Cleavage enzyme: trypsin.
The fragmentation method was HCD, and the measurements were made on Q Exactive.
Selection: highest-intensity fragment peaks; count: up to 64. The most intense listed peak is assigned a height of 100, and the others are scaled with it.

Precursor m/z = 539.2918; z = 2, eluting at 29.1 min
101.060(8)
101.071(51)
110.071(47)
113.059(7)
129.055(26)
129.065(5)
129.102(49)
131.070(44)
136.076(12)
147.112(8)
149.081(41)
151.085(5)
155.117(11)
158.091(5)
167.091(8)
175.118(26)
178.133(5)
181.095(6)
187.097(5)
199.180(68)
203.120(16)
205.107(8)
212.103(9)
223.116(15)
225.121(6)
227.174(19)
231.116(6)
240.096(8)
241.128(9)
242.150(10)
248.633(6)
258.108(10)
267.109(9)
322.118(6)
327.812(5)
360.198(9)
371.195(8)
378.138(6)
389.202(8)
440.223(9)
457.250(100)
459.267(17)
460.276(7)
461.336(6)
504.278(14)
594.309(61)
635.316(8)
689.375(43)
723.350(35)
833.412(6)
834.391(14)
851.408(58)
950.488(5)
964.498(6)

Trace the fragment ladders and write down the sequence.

Since the precursor at m/z 539.2918 has charge 2+, its neutral mass is 1076.569 Da.

y fragments, read from the C-terminus, starting with one water and one proton (19.018):
y1 175.118: +156.100 = R
y3 360.198: +185.080 = a gap consistent with A + N, or G + Q
y4 457.250: +97.052 = P
y5 594.309: +137.059 = H
y6 723.350: +129.041 = E
y7 851.408: +128.058 = Q
y8 964.498: +113.090 = L/I
Spacing between the final y ion and MH+: 113.08 = L/I

Result: LLQEHP{185.080}R, incomplete where a mass is shown. Mass does not tell L from I, so L stands for either.

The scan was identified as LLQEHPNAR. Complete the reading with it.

185.080 Da is NA, whose residues add up to 185.080.
The peptide's calculated mass is 1076.573 Da.

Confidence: 0.99
Peaks accounted for:
imm Q: 101.071
imm H: 110.071
y1-NH3: 158.091
y1: 175.118
a2: 199.180
int PN: 212.103
b2: 227.174
int QE-H2O: 240.096
int LQ: 242.150
int QE: 258.108
int EH: 267.109
y3: 360.198
y4-NH3: 440.223
y4: 457.250
y5: 594.309
y6: 723.350
y7: 851.408
y8: 964.498